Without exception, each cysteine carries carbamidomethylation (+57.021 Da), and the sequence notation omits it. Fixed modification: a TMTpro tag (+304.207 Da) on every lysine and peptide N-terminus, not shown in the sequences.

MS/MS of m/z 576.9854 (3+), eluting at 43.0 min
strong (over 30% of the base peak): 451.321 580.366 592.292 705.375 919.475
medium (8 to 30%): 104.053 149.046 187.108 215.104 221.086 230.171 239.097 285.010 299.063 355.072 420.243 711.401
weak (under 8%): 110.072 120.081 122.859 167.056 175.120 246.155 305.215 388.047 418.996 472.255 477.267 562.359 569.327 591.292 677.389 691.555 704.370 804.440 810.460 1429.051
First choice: DGDIVDVMEK, 0.99
Molecular formula: C62[13C]14H127N13[15N]4O25S
Intensity explained: 70%
Cleavages seen: 9 of 9
Source protein: Sorbin and SH3 domain-containing protein 1 (Sorbs1, Q62417)
Order taken from the database: none
Matched peaks: 592.292: b3; 705.375: b4; 919.475: b6; 451.321: y1; 580.366: y2; 711.401: y3; 215.104: int(VD); 187.108: int(VD-CO); 420.243: b1; 104.053: immonium M; 305.215: cleaved tag; 804.440: b5; 562.359: y2-H2O; 569.327: y7²⁺; 477.267: b2; 810.460: y4

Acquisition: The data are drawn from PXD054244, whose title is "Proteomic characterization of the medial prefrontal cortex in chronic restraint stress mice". Sample source (organism): Mus musculus. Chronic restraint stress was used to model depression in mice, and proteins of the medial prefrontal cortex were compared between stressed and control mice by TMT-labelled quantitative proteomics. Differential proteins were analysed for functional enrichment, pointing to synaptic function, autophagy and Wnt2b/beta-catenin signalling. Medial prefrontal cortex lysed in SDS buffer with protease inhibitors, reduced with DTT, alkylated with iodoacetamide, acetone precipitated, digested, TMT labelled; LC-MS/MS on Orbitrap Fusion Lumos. The digestion used trypsin. Tandem mass spectra were obtained on Orbitrap Fusion Lumos.